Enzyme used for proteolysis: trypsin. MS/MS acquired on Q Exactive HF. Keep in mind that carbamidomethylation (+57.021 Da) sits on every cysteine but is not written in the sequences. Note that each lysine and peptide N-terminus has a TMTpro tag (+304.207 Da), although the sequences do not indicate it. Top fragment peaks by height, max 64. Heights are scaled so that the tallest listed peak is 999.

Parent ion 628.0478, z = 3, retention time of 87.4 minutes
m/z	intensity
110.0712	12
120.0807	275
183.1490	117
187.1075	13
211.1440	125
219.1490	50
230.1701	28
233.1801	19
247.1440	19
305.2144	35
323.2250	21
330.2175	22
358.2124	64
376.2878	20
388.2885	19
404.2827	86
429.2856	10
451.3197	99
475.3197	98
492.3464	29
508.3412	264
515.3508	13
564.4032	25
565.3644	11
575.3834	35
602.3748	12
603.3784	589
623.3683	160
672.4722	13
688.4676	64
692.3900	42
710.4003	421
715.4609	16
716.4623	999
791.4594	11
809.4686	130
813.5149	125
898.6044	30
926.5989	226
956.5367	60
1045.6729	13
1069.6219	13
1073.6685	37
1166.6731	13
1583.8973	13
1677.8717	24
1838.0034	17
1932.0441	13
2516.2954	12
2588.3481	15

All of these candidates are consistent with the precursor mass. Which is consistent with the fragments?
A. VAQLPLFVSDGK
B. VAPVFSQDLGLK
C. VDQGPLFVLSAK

A fits best.

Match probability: 99%
Fragment matches: [(120.08, "imm F"), (183.15, "int(LP-CO)"), (187.11, "int(VS)"), (211.14, "int(LP)"), (219.15, "int(FV-CO)"), (247.14, "int(FV)"), (305.21, "cleaved tag"), (358.21, "int(PLF)"), (376.29, "a1"), (404.28, "b1"), (451.32, "y1"), (475.32, "b2"), (508.34, "y2"), (575.38, "a3"), (603.38, "b3"), (623.37, "y3"), (688.47, "a4"), (692.39, "y4-H2O"), (710.40, "y4"), (716.46, "b4"), (791.46, "y5-H2O"), (809.47, "y5"), (813.51, "b5"), (898.60, "a6"), (926.60, "b6"), (956.54, "y6"), (1045.67, "a7"), (1069.62, "y7"), (1073.67, "b7"), (1166.67, "y8")]